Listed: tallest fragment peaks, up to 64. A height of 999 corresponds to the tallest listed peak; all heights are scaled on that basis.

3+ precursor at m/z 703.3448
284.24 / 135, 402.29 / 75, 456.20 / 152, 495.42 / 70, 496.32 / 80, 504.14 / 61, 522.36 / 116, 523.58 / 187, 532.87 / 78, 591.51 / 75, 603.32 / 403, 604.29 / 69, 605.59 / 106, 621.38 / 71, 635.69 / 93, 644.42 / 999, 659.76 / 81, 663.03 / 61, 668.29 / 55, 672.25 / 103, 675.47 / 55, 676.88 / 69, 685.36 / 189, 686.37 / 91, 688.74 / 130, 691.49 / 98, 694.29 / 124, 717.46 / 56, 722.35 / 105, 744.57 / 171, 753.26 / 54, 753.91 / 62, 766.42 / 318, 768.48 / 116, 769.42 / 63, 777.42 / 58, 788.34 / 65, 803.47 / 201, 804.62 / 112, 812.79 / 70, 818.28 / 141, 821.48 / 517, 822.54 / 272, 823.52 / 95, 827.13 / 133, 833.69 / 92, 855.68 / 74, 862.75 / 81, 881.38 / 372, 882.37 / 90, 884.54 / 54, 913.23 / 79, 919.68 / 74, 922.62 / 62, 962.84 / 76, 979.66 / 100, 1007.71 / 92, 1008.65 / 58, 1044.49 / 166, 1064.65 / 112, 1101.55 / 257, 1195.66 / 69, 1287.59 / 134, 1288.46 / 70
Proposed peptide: EHLLQTVWGYDYFGDVR(+10.01), 99%
Bond coverage: 10 of 16
Source protein: Transcriptional regulatory protein WalR (walR, A6QD57)
Location: 180-196
Precursor neutral mass: 2107.013 Da
Residues whose order the peaks leave open: E1-Q5, G14-D15, V16-R17
Fragment assignments:
284.24 y2 +VR(+10.01)
456.20 y4 +GD
603.32 y5 +F
766.42 y6 +Y
881.38 y7 +D
1044.49 y8 +Y
1101.55 y9 +G
1287.59 y10 +W
644.42 y10^2
621.38 b5
722.35 b6 +T
821.48 b7 +V
1064.65 b9 +WG
532.87 b9^2
672.25 b11^2 +YD
827.13 b13^2 +YF
803.47 b7-18
495.42 b8-18^2
663.03 b11-18^2
744.57 y12^2 or b12-18^2
804.62 b7-18 iso1
822.54 b7 iso1
882.37 y7 iso1
1288.46 y10 iso1

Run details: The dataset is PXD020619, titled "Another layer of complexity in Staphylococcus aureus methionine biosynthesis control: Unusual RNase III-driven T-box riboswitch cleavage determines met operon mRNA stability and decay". The sample was taken from Staphylococcus aureus subsp. aureus str. Newman. The digestion used trypsin. Fragmentation was carried out by CID. Low-resolution MS/MS; allow 0.5 m/z on fragment masses.